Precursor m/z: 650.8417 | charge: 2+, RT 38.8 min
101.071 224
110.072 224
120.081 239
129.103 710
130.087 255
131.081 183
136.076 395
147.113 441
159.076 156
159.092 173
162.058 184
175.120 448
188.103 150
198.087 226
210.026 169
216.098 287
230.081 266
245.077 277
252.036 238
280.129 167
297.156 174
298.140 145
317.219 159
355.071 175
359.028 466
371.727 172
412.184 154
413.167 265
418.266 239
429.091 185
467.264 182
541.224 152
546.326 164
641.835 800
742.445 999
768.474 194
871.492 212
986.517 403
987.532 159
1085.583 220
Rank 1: QSVDEPVQTGLK
Chance of being right: 0.99
Elemental formula: C55H93N15O21
Monoisotopic mass: 1299.6670 Da
Mass error: +1.4 ppm
Bond coverage: 8 of 11
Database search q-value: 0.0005
Neutral mass: 1299.669 Da
Order taken from the database: Q1-S2, P6-V7, G10-L11
Annotation: 147.113 y1; 317.219 y3; 418.266 y4; 546.326 y5; 742.445 y7; 371.727 y7^2+; 871.492 y8; 986.517 y9; 1085.583 y10; 216.098 b2; 129.103 y1-18; 130.087 y1-17; 198.087 b2-18; 297.156 b3-18; 298.140 b3-17; 412.184 b4-18; 413.167 b4-17; 541.224 b5-18; 101.071 a1; 188.103 a2; 641.835 precursor-18^2+; 131.081 int TG-28; 159.076 int TG; 245.077 int DE

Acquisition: The enzyme used for digestion was trypsin. The spectra come from Q Exactive HF-X, and fragmentation was by HCD.